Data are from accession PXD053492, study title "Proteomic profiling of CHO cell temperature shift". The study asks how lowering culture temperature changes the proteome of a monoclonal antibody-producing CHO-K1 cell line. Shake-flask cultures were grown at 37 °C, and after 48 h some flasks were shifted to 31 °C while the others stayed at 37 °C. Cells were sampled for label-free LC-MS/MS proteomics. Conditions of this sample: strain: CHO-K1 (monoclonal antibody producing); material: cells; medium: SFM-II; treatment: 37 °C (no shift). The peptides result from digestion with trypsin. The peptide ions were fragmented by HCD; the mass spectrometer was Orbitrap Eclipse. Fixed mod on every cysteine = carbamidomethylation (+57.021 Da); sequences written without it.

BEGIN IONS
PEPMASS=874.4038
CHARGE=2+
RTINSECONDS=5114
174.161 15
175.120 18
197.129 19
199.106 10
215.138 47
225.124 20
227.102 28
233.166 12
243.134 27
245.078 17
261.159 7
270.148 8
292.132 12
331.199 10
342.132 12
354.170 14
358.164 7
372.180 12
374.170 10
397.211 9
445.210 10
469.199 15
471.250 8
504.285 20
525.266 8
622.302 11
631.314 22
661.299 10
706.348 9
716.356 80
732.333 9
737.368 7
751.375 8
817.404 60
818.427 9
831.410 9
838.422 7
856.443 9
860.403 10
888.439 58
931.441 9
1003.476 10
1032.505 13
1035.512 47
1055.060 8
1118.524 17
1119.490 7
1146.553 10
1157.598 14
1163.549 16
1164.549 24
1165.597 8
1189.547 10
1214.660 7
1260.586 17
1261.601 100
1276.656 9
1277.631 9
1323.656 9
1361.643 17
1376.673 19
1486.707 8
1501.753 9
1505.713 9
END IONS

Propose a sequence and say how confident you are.
1. ELEDPEFATPDTLDR 99%

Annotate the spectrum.
* 1261.601 = y11
* 716.356 = y6
* 817.404 = y7
* 888.439 = y8
* 215.138 = a2
* 1035.512 = y9
* 227.102 = internal-PE
* 243.134 = b2
* 1164.549 = y10
* 631.314 = y11^2
* 225.124 = b2-H2O
* 504.285 = y4
* 175.120 = y1
* 245.078 = internal-ED
* 469.199 = b4-H2O
* 354.170 = b3-H2O
* 342.132 = internal-EDP
* 372.180 = b3
* 622.302 = y11-H2O^2
* 1146.553 = y10-H2O
* 374.170 = internal-PEF
* 199.106 = internal-TP
* 445.210 = internal-PEFA
* 358.164 = internal-LED

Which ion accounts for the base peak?
It is y11 at m/z 1261.601: the last 11 residues (PEFATPDTLDR), charge 1+.

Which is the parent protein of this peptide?
Spermatogenesis associated, serine-rich 2 (Spats2, A0A8C2LTY8), residues 159 to 173.

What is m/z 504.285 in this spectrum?
m/z 504.285 is labelled y4, which refers to the last 4 residues (TLDR), charge 1+.

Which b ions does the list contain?
b2 and b3.